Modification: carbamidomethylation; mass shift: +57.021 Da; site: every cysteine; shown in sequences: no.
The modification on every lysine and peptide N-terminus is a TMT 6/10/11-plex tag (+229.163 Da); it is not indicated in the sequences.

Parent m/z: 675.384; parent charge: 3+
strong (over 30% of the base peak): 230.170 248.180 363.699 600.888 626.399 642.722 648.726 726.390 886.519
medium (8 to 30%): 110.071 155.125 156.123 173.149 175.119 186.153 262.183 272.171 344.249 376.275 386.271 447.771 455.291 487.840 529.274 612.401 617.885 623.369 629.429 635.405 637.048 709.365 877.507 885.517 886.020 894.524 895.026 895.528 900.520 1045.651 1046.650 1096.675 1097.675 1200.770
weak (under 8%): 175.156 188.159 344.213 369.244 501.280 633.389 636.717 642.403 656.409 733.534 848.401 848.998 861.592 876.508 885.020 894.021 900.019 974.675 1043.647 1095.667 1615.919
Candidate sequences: {"RCPT[+79.9663]PEIQKK": "99%"}
Calculated mass: 2023.1258 Da
Share of listed intensity explained: 32%
Bonds covered: 6 of 9
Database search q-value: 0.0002
From protein: Ubiquitin carboxyl-terminal hydrolase 8 (USP8, P40818)
Location: 574-583
Organism: Homo sapiens
Observed mass: 2023.130 Da
Fragment assignments: 230.170 (tag ion) | 642.722 (precursor-H3PO4+++) | 726.390 (b4-H3PO4+) | 600.888 (y6++) | 363.699 (b4-H3PO4++) | 376.275 (y1+) | 386.271 (b1+) | 487.840 (y4++) | 1200.770 (y6+) | 529.274 (b2-NH3+) | 861.592 (y3+) | 642.403 (y7-H3PO4++) | 733.534 (y2+) | 974.675 (y4+)

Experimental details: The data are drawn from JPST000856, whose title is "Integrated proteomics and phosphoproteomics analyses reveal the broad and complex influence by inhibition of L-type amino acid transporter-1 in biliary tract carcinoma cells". The sample under study is from Homo sapiens. Experimental condition: strain: HuCCT1; material: biliary tract cancer cells; extract: IMAC phosphopeptide enrichment. The sample was digested using trypsin. Acquired on Q Exactive.